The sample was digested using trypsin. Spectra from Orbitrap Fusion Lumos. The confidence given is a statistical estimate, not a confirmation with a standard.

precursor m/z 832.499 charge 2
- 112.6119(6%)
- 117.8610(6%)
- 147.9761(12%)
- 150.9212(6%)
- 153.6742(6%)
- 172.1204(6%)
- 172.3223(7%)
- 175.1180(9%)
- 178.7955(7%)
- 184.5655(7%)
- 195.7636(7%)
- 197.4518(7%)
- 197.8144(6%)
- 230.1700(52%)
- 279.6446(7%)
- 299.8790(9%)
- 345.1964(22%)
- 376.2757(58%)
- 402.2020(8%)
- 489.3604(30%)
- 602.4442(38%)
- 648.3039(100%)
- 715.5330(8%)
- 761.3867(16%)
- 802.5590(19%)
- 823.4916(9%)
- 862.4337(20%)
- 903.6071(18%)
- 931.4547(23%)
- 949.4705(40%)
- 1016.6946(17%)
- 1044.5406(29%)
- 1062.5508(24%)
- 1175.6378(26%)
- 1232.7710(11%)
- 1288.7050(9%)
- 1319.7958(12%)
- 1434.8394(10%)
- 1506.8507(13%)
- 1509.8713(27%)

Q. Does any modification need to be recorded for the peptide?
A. Yes. Mods: a TMT 6/10/11-plex tag on the N-terminus and a TMT 6/10/11-plex tag on K11.

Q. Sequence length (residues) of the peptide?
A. Length: 11 residues.

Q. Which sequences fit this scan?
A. [TMT6plex]-DSTDITSILLK[TMT6plex] [secure, 99%]

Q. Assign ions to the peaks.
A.
mz,ion
648.3039,b4+
376.2757,y1+
230.1700,tag ion
949.4705,b7+
602.4442,y3+
489.3604,y2+
1044.5406,b8-H2O+
1175.6378,b9+
1062.5508,b8+
931.4547,b7-H2O+
345.1964,b1+
862.4337,b6+
802.5590,y5+
903.6071,y6+
1016.6946,y7+
761.3867,b5+
1319.7958,y10+
1232.7710,y9+
1288.7050,b10+
823.4916,p-H2O++
715.5330,y4+